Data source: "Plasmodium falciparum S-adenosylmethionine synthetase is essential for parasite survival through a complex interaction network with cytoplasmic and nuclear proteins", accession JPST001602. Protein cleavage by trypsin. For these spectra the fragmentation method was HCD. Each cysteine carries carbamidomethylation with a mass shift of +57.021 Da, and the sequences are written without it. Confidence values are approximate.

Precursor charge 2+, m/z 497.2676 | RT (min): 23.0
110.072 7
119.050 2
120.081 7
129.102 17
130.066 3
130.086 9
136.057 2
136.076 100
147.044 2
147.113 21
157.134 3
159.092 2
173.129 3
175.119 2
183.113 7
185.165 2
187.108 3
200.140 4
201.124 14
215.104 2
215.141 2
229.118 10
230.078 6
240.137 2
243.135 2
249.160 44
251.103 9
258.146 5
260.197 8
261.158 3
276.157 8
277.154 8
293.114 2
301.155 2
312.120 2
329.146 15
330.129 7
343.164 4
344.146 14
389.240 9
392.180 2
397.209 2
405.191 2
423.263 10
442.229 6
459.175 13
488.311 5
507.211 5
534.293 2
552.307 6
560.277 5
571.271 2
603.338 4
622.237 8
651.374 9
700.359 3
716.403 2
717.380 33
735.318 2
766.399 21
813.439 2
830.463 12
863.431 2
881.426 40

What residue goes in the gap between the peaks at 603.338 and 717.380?
The residue matching the gap of 114.042 is asparagine (N), residue mass 114.043.

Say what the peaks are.
| m/z | ion |
|---|---|
| 129.102 | y1-H2O |
| 130.086 | y1-NH3 |
| 136.076 | imm Y |
| 147.113 | y1 |
| 187.108 | DV-CO internal |
| 215.104 | DV internal |
| 215.141 | IE-CO internal |
| 230.078 | ND internal |
| 243.135 | IE internal |
| 249.160 | a2 |
| 258.146 | y2-H2O |
| 276.157 | y2 |
| 277.154 | b2 |
| 329.146 | NDV internal |
| 343.164 | LND internal |
| 389.240 | y3 |
| 442.229 | LNDV internal |
| 488.311 | y4 |
| 603.338 | y5 |
| 717.380 | y6 |
| 813.439 | y7-NH3 |
| 830.463 | y7 |

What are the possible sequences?
1. YLNDVIEK: 0.99